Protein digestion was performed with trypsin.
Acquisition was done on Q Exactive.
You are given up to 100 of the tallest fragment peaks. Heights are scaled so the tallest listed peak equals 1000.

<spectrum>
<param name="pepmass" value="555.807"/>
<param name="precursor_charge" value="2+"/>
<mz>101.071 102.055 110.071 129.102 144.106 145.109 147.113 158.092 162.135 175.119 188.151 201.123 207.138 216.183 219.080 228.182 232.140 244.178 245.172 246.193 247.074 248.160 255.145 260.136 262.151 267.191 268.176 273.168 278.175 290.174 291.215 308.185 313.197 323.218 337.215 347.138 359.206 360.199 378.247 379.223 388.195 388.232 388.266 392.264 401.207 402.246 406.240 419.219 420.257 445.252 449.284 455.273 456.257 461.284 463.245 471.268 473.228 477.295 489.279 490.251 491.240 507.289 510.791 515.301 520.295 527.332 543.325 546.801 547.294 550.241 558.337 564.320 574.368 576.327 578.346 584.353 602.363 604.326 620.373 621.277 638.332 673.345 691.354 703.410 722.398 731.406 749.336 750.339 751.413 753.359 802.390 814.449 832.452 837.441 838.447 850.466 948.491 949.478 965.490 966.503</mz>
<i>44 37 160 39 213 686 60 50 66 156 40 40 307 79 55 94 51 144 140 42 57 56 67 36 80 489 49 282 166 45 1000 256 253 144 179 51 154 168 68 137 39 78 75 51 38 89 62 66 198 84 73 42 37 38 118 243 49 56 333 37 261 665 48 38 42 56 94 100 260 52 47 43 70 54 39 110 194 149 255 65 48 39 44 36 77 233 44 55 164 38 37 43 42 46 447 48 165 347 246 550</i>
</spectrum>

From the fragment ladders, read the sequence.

Precursor neutral mass is 1109.599 Da (m/z 555.807, charge state 2+).

y-ion ladder, read starting at the C-terminus, from H2O plus a proton (19.018):
y1 291.215: +272.197 = K(+144.10)
y2 420.257: +129.042 = E
y3 507.289: +87.032 = S
y4 620.373: +113.084 = L/I
y5 751.413: +131.040 = M
y6 838.447: +87.034 = S
Spacing between the final y ion and MH+: 272.16 = Q with the terminal +144.10

b fragments, read from the N-terminus, starting with one proton (1.007):
b1 273.168: +272.161 = Q with the terminal +144.10
b2 360.199: +87.031 = S
b3 491.240: +131.041 = M
b4 604.326: +113.086 = L/I
b5 691.354: +87.028 = S
From: last b ion; to: whole peptide (MH+ - H2O); difference: 401.24 = a gap that could be E + K(+144.10)

The matched peptide is [+144.1021]-QSMISEK[+144.1021], calculated mass 1109.599 Da. These steps cannot tell L from I.

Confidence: 99%
Marked peaks: 291.215 y1 +K[+144.1021] | 420.257 y2 +E | 507.289 y3 +S | 620.373 y4 +I | 751.413 y5 +M | 838.447 y6 +S | 273.168 b1 +[+144.1021]-Q | 360.199 b2 +S | 491.240 b3 +M | 604.326 b4 +I | 691.354 b5 +S | 402.246 y2-H2O | 489.279 y3-H2O | 602.363 y4-H2O | 473.228 b3-H2O | 673.345 b5-H2O | 802.390 b6-H2O | 245.172 a1 | 463.245 a3 | 576.327 a4 | 546.801 parent-H2O 2+ | 547.294 parent-NH3 2+ | 101.071 imm. Q | 102.055 imm. E | 145.109 cleaved tag